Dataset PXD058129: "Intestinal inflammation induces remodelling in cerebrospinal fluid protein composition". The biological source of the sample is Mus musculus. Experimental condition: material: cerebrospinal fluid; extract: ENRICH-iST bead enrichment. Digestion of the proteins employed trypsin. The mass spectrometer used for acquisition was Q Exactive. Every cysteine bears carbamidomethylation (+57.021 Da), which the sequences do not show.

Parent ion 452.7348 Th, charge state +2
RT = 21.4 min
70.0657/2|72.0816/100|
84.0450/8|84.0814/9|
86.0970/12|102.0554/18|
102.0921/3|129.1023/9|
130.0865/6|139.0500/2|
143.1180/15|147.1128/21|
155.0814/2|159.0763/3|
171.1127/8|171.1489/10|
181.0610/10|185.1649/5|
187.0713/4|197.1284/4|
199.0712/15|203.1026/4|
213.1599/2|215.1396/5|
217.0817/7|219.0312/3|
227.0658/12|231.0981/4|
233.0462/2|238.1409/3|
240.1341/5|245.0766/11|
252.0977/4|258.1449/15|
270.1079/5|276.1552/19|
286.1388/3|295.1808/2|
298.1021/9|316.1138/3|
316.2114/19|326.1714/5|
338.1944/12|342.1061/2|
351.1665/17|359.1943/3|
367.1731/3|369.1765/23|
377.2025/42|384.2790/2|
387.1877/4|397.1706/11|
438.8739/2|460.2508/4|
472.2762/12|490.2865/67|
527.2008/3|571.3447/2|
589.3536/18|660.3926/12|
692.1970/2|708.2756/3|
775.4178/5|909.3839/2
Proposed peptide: EDAVLTEK [very high, 99%]
Mods: none
Elemental formula: C38H65N9O16
Explained intensity: 74%
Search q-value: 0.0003
Organism: Mus musculus
Order not fixed by the main ion series: none
Peaks accounted for:
- y1, 147.1128
- y2, 276.1552
- y3, 377.2025
- y4, 490.2865
- y5, 589.3536
- y5^2+, 295.1808
- y6, 660.3926
- y7, 775.4178
- b2, 245.0766
- b3, 316.1138
- y1-H2O, 129.1023
- y1-NH3, 130.0865
- y2-H2O, 258.1449
- y3-H2O, 359.1943
- y4-H2O, 472.2762
- y5-H2O, 571.3447
- b2-H2O, 227.0658
- b3-H2O, 298.1021
- b4-H2O, 397.1706
- a1, 102.0554
- a2, 217.0817
- int. AV-CO, 143.1180
- int. DA-CO, 159.0763
- int. AV, 171.1127
- int. VL-CO, 185.1649
- int. DA, 187.0713
- int. LT-H2O, 197.1284
- int. TE-CO, 203.1026
- int. VL, 213.1599
- int. LT, 215.1396
- int. TE, 231.0981
- int. DAV, 286.1388
- imm V, 72.0816
- imm E-H2O, 84.0450
- imm K-NH3, 84.0814
- imm L/I, 86.0970